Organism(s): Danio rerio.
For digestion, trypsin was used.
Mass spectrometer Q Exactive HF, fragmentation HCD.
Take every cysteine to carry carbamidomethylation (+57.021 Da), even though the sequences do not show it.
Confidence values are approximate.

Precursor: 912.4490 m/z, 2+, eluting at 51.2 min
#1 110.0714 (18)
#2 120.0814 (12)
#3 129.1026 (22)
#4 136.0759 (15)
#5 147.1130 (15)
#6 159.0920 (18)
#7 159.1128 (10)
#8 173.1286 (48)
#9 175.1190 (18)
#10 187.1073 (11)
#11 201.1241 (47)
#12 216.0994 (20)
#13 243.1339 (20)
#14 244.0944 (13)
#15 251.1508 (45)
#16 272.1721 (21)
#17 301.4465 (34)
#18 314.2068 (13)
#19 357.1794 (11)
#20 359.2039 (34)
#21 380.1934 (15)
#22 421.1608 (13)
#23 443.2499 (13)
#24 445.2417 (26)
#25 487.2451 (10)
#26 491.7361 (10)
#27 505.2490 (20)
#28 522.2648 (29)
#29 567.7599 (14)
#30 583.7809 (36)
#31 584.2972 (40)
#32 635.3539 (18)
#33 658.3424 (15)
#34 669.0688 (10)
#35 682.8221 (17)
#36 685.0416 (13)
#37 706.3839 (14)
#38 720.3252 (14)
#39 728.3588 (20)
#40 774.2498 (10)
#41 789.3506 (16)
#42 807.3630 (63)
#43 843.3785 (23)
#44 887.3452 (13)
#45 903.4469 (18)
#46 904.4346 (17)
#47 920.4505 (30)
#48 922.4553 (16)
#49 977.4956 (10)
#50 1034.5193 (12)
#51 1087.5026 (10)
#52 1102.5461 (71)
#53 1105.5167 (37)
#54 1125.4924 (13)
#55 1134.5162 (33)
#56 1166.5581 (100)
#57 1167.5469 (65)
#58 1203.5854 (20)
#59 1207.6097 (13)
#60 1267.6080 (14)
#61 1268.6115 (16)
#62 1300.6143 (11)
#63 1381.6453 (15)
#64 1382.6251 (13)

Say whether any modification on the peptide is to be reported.
Yes, list oxidation on M8.

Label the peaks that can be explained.
136.0759 [imm(Y)] | 173.1286 [a2] | 175.1190 [y1] | 201.1241 [b2] | 272.1721 [y2] | 314.2068 [b3] | 357.1794 [LEN internal] | 359.2039 [y3] | 443.2499 [b4] | 505.2490 [y4-17] | 522.2648 [y4] | 583.7809 [y10(2+)] | 635.3539 [y5] | 658.3424 [b6] | 682.8221 [y12-17(2+)] | 706.3839 [y6] | 903.4469 [p-18(2+)] | 922.4553 [y8] | 1166.5581 [y10] | 1267.6080 [y11] | 1268.6115 [y11 13C] | 1381.6453 [y12]

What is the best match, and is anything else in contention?
- SILENTPM[Oxidation]DTAIYSPR 99%